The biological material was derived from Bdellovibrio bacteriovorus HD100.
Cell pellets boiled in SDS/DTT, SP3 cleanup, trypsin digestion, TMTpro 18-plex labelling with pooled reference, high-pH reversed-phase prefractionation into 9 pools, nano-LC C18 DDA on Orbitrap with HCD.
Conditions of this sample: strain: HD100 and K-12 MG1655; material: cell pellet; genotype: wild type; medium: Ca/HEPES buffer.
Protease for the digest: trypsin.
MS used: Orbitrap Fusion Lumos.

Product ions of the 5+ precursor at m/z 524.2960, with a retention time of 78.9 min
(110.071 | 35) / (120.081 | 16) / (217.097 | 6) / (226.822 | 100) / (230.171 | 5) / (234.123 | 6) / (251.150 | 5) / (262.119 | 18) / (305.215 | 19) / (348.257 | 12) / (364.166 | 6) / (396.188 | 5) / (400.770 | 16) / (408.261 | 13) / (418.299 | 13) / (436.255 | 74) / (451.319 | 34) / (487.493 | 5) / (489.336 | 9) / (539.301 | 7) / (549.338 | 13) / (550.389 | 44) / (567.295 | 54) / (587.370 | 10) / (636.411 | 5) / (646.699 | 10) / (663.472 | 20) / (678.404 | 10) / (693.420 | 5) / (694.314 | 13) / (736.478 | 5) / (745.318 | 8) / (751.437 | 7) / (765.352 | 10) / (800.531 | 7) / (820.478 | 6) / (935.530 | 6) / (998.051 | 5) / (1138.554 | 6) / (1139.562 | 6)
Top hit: (tmtpro)-MMIADIHEQAPYLHIVK(tmtpro)
Chance of being right: 99%
Modified residues: a TMTpro tag on the N-terminus and a TMTpro tag on K17
Molecular formula: C107[13C]14H195N25[15N]4O30S2
Precursor mass error: +0.7 ppm
Matched intensity: 56%
Protein: Ppx protein (ppx, Q6MP50)
Position in protein: 32-48
Species: Bdellovibrio bacteriovorus
Neutral mass: 2616.444 Da
Residues the ladder does not order: A4-H7, E8-A10, P11-L13
Annotated peaks: H immonium (110.071) | IH internal (251.150) | cleaved tag (305.215) | y4(2+) (400.770) | a1 (408.261) | b1 (436.255) | y1 (451.319) | a2 (539.301) | y2 (550.389) | b2 (567.295) | y7(2+) (587.370) | y14(3+) (646.699) | y3 (663.472) | y9-NH3(2+) (678.404) | y10(2+) (751.437) | y4 (800.531)